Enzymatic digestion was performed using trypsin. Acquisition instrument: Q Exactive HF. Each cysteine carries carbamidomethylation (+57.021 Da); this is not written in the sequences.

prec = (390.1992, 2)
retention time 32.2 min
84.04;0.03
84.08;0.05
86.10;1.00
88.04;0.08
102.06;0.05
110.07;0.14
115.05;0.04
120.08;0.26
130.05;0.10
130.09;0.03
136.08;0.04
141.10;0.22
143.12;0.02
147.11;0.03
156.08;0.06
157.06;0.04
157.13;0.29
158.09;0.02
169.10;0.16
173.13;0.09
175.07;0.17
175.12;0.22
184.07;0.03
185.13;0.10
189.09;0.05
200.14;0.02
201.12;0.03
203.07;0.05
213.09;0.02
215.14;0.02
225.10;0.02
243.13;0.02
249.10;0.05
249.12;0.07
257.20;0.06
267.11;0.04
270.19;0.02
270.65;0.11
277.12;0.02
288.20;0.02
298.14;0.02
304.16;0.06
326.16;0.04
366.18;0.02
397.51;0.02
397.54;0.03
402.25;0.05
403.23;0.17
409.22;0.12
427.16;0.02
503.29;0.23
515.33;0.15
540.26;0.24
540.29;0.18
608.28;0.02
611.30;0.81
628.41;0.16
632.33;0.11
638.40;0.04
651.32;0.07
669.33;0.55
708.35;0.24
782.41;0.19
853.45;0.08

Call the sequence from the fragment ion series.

Charge 2+ and m/z 390.1992 put the neutral mass of the precursor at 778.384 Da.

y series, reading in from the C-terminus, initial value water plus a proton (19.018):
y1 175.12: +156.10 = R
y3 409.22: +234.10 = a gap, perhaps A + Y, or F + S, or H + P
y4 540.26: +131.04 = M
y5 611.30: +71.04 = A
y6 708.35: +97.05 = P
Step from the final y ion to the whole peptide (MH+): 71.04 = A

Sequence with mass gaps: APAM{234.10}R.

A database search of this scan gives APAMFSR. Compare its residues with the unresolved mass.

234.10 = FS (calculated 234.100)
Peptide mass: 778.380 Da (calculated).

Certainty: high
Assignments: Imm-F (120.08), a2 (141.10), y1-NH3 (158.09), b2 (169.10), y1 (175.12), y3 (409.22), y4 (540.26), y5 (611.30), y6 (708.35)
Looks chimeric with: DSIAIEHVER [z=3] - b2 (203.07), y2 (304.16), y3 (403.23), y4 (540.29), y5 (669.33), y6 (782.41), y7 (853.45)